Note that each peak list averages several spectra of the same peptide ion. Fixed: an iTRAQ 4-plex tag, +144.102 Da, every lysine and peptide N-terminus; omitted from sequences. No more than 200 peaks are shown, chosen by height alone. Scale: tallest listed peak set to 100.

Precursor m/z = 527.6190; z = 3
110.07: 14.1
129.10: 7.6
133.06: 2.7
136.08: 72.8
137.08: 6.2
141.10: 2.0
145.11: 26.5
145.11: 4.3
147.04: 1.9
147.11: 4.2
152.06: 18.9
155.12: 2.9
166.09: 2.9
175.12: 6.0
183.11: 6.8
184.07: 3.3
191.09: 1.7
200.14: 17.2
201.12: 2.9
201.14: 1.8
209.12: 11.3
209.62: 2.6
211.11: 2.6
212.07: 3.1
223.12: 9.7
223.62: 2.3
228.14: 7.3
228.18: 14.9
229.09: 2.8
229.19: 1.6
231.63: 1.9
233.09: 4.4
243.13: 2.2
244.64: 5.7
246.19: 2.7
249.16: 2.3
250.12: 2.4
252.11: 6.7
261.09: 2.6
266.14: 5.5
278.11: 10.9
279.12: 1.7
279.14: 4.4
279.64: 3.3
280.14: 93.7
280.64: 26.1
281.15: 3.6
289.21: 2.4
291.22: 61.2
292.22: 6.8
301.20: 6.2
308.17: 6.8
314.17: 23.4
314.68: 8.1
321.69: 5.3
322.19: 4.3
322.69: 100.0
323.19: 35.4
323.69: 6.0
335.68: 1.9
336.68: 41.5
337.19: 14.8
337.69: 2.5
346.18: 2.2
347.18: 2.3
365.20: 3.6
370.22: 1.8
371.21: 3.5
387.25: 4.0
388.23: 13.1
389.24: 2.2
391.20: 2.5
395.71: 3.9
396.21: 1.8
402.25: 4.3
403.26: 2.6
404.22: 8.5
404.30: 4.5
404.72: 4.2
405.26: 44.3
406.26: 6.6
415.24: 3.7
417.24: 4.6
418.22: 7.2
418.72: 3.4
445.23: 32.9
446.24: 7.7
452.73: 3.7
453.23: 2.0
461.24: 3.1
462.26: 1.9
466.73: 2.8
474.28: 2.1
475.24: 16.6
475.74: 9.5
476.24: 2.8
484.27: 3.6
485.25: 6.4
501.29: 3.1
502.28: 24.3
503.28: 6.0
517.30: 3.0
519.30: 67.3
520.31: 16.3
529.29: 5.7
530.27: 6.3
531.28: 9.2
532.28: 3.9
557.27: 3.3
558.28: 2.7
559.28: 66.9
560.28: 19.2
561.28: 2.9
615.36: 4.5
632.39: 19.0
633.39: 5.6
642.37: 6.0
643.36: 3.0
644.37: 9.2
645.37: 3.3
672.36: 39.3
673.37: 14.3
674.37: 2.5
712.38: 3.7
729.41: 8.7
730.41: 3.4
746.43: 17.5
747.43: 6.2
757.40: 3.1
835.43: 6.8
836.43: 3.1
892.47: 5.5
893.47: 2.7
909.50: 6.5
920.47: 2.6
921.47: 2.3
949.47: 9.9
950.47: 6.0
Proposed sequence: YHNIYNINNK
Confidence in the match: 0.99
Competing matches: none found
Modified residues: only the fixed ones | Molecular formula: C66[13C]6H109N19[15N]2O19 | Calculated monoisotopic mass: 1579.8351 Da | Bonds covered: 9 of 9 | From protein: Cytoadherence-linked asexual protein 3.1 (CLAG3.1, O77310) | Location: 794-803 | Protein's organism: Plasmodium falciparum | Order taken from the database: none
Annotation: 291.22 (y1 +K), 405.26 (y2 +N), 519.30 (y3 +N), 632.39 (y4 +I), 746.43 (y5 +N), 909.50 (y6 +Y), 308.17 (b1 +Y), 445.23 (b2 +H), 223.12 (b2++), 559.28 (b3 +N), 280.14 (b3++), 672.36 (b4 +I), 336.68 (b4++), 835.43 (b5 +Y), 418.22 (b5++), 949.47 (b6 +N), 475.24 (b6++), 387.25 (y2-H2O), 388.23 (y2-NH3), 501.29 (y3-H2O), 502.28 (y3-NH3), 615.36 (y4-NH3), 729.41 (y5-NH3), 892.47 (y6-NH3), 466.73 (b6-NH3++), 417.24 (a2), 531.28 (a3), 644.37 (a4), 921.47 (a6), 200.14 (NI-CO internal), 228.14 (NI internal), 229.09 (NN internal), 250.12 (YN-CO internal), 252.11 (HN internal), 278.11 (YN internal), 365.20 (HNI internal), 391.20 (NIY internal), 110.07 (immonium H), 136.08 (immonium Y), 145.11 (tag ion), 137.08 (immonium Y iso1), 201.14 (NI-CO internal iso1), 223.62 (b2++ iso1), 279.12 (YN internal iso1), 280.64 (b3++ iso1), 281.15 (b3++ iso2), 292.22 (y1 iso1), 337.19 (b4++ iso1), 337.69 (b4++ iso2), 389.24 (y2-NH3 iso1), 406.26 (y2 iso1), 418.72 (b5++ iso1), 446.24 (b2 iso1), 475.74 (b6++ iso1), 476.24 (b6++ iso2), 503.28 (y3-NH3 iso1), 520.31 (y3 iso1), 532.28 (a3 iso1), 560.28 (b3 iso1), 561.28 (b3 iso2), 633.39 (y4 iso1), 645.37 (a4 iso1), 673.37 (b4 iso1), 674.37 (b4 iso2), 730.41 (y5-NH3 iso1), 747.43 (y5 iso1), 836.43 (b5 iso1), 893.47 (y6-NH3 iso1), 950.47 (b6 iso1)

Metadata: The sample was sourced from Plasmodium falciparum. How were the ions fragmented? By HCD.